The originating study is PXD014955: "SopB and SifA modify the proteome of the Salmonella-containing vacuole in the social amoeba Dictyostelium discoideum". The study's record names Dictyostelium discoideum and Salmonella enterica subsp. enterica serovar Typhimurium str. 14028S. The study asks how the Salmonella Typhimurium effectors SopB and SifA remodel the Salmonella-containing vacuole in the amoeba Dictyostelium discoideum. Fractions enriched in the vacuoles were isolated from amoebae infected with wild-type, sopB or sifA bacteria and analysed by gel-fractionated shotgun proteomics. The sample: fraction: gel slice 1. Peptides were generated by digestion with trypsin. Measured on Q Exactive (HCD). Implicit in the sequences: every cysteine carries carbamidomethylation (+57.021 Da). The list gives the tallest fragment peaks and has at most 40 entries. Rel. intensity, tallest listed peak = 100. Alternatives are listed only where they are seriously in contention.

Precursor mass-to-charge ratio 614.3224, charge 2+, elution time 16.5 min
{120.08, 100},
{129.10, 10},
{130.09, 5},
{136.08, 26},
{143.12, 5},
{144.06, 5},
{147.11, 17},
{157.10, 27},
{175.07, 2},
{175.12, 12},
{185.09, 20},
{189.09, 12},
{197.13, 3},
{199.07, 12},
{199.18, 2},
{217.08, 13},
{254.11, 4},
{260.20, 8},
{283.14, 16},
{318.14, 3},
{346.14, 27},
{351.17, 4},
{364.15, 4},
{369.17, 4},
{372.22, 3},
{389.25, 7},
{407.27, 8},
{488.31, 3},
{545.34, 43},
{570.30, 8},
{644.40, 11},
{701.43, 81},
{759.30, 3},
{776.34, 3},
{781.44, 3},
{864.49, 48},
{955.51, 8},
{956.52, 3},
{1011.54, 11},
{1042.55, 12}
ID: DTFYGVGVLTR - confident
Modified residues: none
Chemical formula: C56H86N14O17
Calculated mass: 1226.6295 Da
Cleavages seen: 8 of 10
Source protein: Dolichyl-diphosphooligosaccharide--protein glycosyltransferase subunit swp1 (swp1, Q54HG9)
Position in protein: 64-74
Residues whose order the peaks leave open: D1-T2, L9-T10
Peak annotations:
{120.08, 100} <immonium F>,
{129.10, 10} <GV-CO internal>,
{130.09, 5} <?>,
{136.08, 26} <immonium Y>,
{143.12, 5} <?>,
{144.06, 5} <?>,
{147.11, 17} <?>,
{157.10, 27} <GV internal>,
{175.07, 2} <?>,
{175.12, 12} <y1>,
{185.09, 20} <?>,
{189.09, 12} <a2>,
{197.13, 3} <?>,
{199.07, 12} <b2-H2O>,
{199.18, 2} <?>,
{217.08, 13} <b2>,
{254.11, 4} <?>,
{260.20, 8} <?>,
{283.14, 16} <?>,
{318.14, 3} <?>,
{346.14, 27} <b3-H2O>,
{351.17, 4} <?>,
{364.15, 4} <b3>,
{369.17, 4} <?>,
{372.22, 3} <y3-NH3>,
{389.25, 7} <y3>,
{407.27, 8} <?>,
{488.31, 3} <y4>,
{545.34, 43} <y5>,
{570.30, 8} <?>,
{644.40, 11} <y6>,
{701.43, 81} <y7>,
{759.30, 3} <?>,
{776.34, 3} <?>,
{781.44, 3} <?>,
{864.49, 48} <y8>,
{955.51, 8} <?>,
{956.52, 3} <?>,
{1011.54, 11} <y9>,
{1042.55, 12} <?>